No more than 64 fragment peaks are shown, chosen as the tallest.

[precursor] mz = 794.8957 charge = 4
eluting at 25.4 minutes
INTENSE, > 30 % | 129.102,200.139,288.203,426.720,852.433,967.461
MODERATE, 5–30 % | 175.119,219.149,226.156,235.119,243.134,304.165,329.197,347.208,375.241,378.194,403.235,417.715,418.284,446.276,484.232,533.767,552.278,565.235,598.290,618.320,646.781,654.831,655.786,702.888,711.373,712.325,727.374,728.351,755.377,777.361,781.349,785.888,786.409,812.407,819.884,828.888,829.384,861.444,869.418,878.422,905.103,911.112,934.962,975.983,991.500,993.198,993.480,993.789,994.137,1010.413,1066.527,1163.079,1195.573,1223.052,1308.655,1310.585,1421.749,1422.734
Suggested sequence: AKFVPKGGPDGGDGGDGGSVILEVDPHTNDLR
Confidence: very strong, 99%
Modified residues: none | Elemental formula: C136H214N40O48 | Calculated mass: 3175.5534 Da | Error: +0.1 ppm | Explained intensity: 71% | Source protein: GTPase Obg (obg, B2UQ30) | Residues: 25-56 | Protein's organism: Akkermansia muciniphila
Peak assignments: 852.433: y7 | 426.720: y7(2+) | 288.203: y2 | 200.139: b2 | 967.461: y8 | 446.276: b4 | 403.235: y3 | 1195.573: y10 | 1308.655: y11 | 1066.527: y9 | 654.831: y11(2+) | 347.208: b3 | 618.320: y5 | 819.884: b19-18(2+) | 565.235: internal PHTND | 878.422: b20(2+) | 934.962: b21(2+) | 711.373: y12(2+) | 829.384: b19(2+) 13C | 417.715: y7-18(2+) | 828.888: b19(2+) | 226.156: internal PK | 728.351: b16(2+) | 378.194: y6(2+) | 175.119: y1 | 869.418: b20-18(2+) | 861.444: y16(2+) | 598.290: y10(2+) | 533.767: y9(2+) | 755.377: y6 | 1421.749: y12 | 329.197: b3-18 | 235.119: internal PH | 418.284: a4 | 552.278: internal PKGGPD | 991.500: b22(2+) | 1163.079: b25(2+) | 243.134: internal LE | 375.241: internal KFV | 975.983: y19(2+) | 484.232: y8(2+)

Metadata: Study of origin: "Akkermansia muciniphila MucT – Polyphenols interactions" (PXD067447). Species sampled: Akkermansia muciniphila ATCC BAA-835. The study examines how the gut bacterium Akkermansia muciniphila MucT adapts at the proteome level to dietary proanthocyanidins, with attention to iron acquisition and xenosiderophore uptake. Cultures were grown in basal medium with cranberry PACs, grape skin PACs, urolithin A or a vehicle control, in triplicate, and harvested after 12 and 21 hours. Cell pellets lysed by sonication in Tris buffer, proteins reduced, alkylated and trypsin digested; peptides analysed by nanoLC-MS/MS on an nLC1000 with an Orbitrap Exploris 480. Sample details: strain: MucT (ATCC BAA-835); material: cells; medium: basal medium; treatment: vehicle control; time: 12 h. Proteolysis was carried out with trypsin. Acquisition details: instrument Orbitrap Exploris 480, fragmentation HCD.